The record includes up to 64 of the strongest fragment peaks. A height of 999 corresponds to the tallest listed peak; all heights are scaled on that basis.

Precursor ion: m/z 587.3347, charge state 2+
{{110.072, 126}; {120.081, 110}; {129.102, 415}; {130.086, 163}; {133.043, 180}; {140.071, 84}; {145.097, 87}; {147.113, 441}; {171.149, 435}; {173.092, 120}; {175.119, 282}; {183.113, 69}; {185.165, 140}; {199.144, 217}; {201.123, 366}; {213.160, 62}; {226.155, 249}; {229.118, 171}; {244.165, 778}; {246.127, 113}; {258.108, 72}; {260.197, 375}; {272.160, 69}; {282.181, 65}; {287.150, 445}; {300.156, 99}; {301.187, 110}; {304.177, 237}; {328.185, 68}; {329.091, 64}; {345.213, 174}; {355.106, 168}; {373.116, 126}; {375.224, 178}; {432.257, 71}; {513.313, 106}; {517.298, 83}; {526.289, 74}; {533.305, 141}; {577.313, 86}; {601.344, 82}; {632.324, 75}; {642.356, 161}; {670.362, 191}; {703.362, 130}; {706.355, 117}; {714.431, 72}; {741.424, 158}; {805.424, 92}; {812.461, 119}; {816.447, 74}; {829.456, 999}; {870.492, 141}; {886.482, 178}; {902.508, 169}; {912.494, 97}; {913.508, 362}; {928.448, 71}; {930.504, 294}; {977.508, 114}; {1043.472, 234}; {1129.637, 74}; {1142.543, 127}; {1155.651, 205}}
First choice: FRPLSLDTPK - 0.99
PTMs: none; Elemental formula: C54H88N14O15; Precursor error: -0.4 ppm; Intensity explained: 43%; Bonds covered: 6 of 9; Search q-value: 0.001; Measured neutral mass: 1172.655 Da; Order taken from the database: F1-R2, P3-S5
Ions assigned: 147.113 y1 | 244.165 y2 | 345.213 y3 | 870.492 y8 | 304.177 b2 | 601.344 b5 | 714.431 b6 | 829.456 b7 | 930.504 b8 | 129.102 y1-H2O | 130.086 y1-NH3 | 226.155 y2-H2O | 328.185 y3-NH3 | 287.150 b2-NH3 | 912.494 b8-H2O | 902.508 a8 | 526.289 int PLSLD | 120.081 immonium F

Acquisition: Species in the dataset: Spodoptera frugiperda and Trichoplusia ni. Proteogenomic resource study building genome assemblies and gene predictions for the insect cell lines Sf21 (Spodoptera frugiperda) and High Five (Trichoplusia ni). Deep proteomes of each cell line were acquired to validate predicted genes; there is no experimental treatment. Conditions of this sample: strain: Sf21; material: cells; extract: tryptic peptides, high pH reversed-phase prefractionated; method: MaxQuant Andromeda peak list, HCD FTMS. enzyme=trypsin. Note that fragments of known charge are reported as if singly charged.